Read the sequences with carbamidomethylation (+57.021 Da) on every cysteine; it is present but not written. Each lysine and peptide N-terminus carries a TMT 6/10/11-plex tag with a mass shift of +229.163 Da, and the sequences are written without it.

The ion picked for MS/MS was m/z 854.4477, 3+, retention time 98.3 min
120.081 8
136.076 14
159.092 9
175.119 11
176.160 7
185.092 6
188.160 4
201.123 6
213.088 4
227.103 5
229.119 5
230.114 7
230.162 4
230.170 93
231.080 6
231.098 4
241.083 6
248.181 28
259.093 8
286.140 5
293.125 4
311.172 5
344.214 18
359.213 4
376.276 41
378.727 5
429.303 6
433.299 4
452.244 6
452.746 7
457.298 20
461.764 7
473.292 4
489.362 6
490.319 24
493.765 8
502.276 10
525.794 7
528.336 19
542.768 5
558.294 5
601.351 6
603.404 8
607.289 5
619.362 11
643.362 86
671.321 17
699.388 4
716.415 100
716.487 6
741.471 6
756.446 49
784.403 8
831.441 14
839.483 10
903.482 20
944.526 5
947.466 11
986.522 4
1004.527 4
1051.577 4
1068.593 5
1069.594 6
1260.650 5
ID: NIADLM(ox)TQAGVEELDPENK (99%)
Modifications: oxidation on M6 | Calculated monoisotopic mass: 2560.3096 Da | Matched intensity: 72% | Backbone bonds with an ion: 14 of 18 | Protein: Heat shock factor-binding protein 1 (Hsbp1, Q9CQZ1) | Organism: Mus musculus | Precursor neutral mass: 2560.321 Da
Interpreted peaks:
376.276	y1
490.319	y2
619.362	y3
716.415	y4
831.441	y5
944.526	y6
344.214	b1
457.298	b2
528.336	b3
643.362	b4
756.446	b5
903.482	b6
1004.527	b7
1260.650	b10
473.292	y2-NH3
601.351	y3-H2O
699.388	y4-NH3
839.483	b6-CH4SO
986.522	b7-H2O
1068.593	b8-CH4SO
429.303	a2
185.092	DP-CO internal
201.123	DL-CO internal
213.088	DP internal
227.103	PE internal
229.119	DL internal
230.114	TQ internal
231.098	EE-CO internal
241.083	EE-H2O internal
259.093	EE internal
286.140	GVE internal
230.170	whole tag
1069.594	b8-CH4SO isotope

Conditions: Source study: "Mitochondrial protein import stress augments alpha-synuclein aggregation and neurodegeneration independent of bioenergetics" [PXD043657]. Material from Mus musculus was analysed. Mouse model of Parkinson disease expressing A53T alpha-synuclein was compared with the same model carrying a mild mitochondrial protein import clogger (Ant1 mutant). Detergent-insoluble fractions of spinal cord were analysed by TMT proteomics to find co-aggregating mitochondrial proteins. Conditions of this sample: material: spinal cord, Triton X-100 insoluble fraction; extract: 0.5% Triton X-100 insoluble fraction. Proteins were proteolysed with trypsin. Acquisition instrument: Orbitrap Fusion Lumos.